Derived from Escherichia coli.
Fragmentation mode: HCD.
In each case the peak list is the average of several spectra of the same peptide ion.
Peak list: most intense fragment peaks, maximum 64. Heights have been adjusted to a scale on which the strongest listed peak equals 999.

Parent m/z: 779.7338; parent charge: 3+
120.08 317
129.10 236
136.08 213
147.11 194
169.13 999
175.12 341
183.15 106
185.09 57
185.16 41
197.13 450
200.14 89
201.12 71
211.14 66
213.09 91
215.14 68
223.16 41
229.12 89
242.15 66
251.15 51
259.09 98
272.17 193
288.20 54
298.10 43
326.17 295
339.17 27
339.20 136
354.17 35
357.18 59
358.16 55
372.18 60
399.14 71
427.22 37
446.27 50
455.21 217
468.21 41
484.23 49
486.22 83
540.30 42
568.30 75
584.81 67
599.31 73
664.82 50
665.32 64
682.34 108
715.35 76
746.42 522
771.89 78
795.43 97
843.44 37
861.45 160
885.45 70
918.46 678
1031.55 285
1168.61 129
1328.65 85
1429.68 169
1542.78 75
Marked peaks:
175.12,y1
288.20,y2
446.27,y4
746.42,y8
861.45,y9
918.46,y10
1031.55,y11
1168.61,y12
584.81,y12(2+)
1328.65,y13
664.82,y13(2+)
1429.68,y14
715.35,y14(2+)
1542.78,y15
771.89,y15(2+)
885.45,y17(2+)
197.13,b2
326.17,b3
455.21,b4
568.30,b5
682.34,b6
795.43,b7
843.44,y9-18
665.32,b6-17
169.13,a2
427.22,a4
540.30,a5
201.12,int(VE-28)
215.14,int(IT)
223.16,int(HL-28)
229.12,int(VE)
251.15,int(HL)
259.09,int(EE)
298.10,int(C(cam)H)
339.17,int(ELN-18)
354.17,int(EEL-18)
357.18,int(ELN)
358.16,int(VEE)
372.18,int(EEL)
399.14,int(TC(cam)H)
468.21,int(C(cam)HLG)
486.22,int(EELN)
Ranking:
* PVEELNIITC(cam)HLGN(deam)GGSVSAIR (0.99)
Calculated mass: 2336.1794 Da
Intensity explained: 76%